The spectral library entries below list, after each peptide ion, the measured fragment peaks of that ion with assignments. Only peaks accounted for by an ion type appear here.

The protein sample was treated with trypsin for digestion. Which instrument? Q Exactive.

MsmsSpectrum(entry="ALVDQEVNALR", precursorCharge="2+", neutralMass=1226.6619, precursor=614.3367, mass=[157.133,175.118,185.127,187.107,201.122,215.101,229.117,244.091,284.195,288.201,343.159,359.239,373.134,399.220,473.281,572.348,701.389,812.420,829.447,927.451,944.474,1043.542], rel_int=[81,25,85,7,8,12,6,15,8,6,8,9,8,7,32,44,45,16,43,10,100,45], annotation=["a2","y1","b2","int. VD-CO","int. EV-CO","int. VD","int. EV","int. DQ","b3","y2","int. VDQ","y3","int. DQE","b4","y4","y5","y6","y7-NH3","y7","y8-NH3","y8","y9"])
How sure: confident, 99%

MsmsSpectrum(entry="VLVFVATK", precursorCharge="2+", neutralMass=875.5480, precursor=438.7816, mass=[185.164,201.122,213.159,219.148,230.149,247.143,248.161,301.186,318.180,319.196,346.210,360.226,417.246,418.263,565.331,664.400,777.478], rel_int=[100,22,59,22,5,35,24,5,7,33,15,6,3,24,37,57,16], annotation=["a2","y4-NH3^2","b2","int. VF-CO","y2-H2O","int. VF","y2","y3-H2O","int. FVA","y3","int. VFV","int. LVF","int. VFVA","y4","y5","y6","y7"])
How sure: confident, 99%

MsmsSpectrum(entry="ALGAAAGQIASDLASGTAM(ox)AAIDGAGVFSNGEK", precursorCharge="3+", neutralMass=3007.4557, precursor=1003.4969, mass=[157.132,200.101,219.078,242.148,271.138,290.114,313.184,333.174,384.223,427.265,447.218,455.262,512.281,534.252,640.338,664.292,681.314,753.417,780.372,824.460,837.406,908.434,965.464,1026.508,1063.478,1080.490,1139.596,1193.570,1264.603,1335.641], rel_int=[16,9,27,28,21,20,19,8,28,13,25,32,8,43,26,8,62,30,9,9,64,16,71,28,9,100,16,66,44,27], annotation=["a2","int. GAA","int. AM(ox)","b3","int. GAAA","int. AM(ox)A","b4","y3","b5","a6","y4","b6","b7","y5","b8","y6-NH3","y6","b9","y7","b10","y8","y9","y10","b12","y11-NH3","y11","b13","y12","y13","y14"])
How sure: confident, 99%

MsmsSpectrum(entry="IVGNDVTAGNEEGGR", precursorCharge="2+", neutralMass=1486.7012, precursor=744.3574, mass=[172.071,175.119,185.164,213.159,230.077,270.180,271.140,287.098,289.162,386.166,418.203,481.241,482.223,499.249,547.244,661.289,718.310,789.345,872.383,890.393,989.462,1104.490,1218.528,1258.526,1275.553,1374.619], rel_int=[3,5,57,26,5,6,3,17,11,18,12,3,9,10,3,6,43,40,2,100,30,20,8,9,56,5], annotation=["int. GN","y1","a2","b2","int. ND","b3","int. VGN","int. GND","y3","int. VGND","y4","b5-H2O","b5-NH3","b5","y5","y6","y7","y8","y9-H2O","y9","y10","y11","y12","y13-NH3","y13","y14"])
How sure: confident, 99%

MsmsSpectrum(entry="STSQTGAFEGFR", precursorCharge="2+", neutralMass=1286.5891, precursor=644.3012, mass=[161.091,171.076,175.118,189.086,379.206,508.250,655.317,726.350,783.375,884.420,1012.480,1099.510], rel_int=[20,28,68,32,35,17,37,24,100,99,23,34], annotation=["a2","b2-H2O","y1","b2","y3","y4","y5","y6","y7","y8","y9","y10"])
How sure: confident, 99%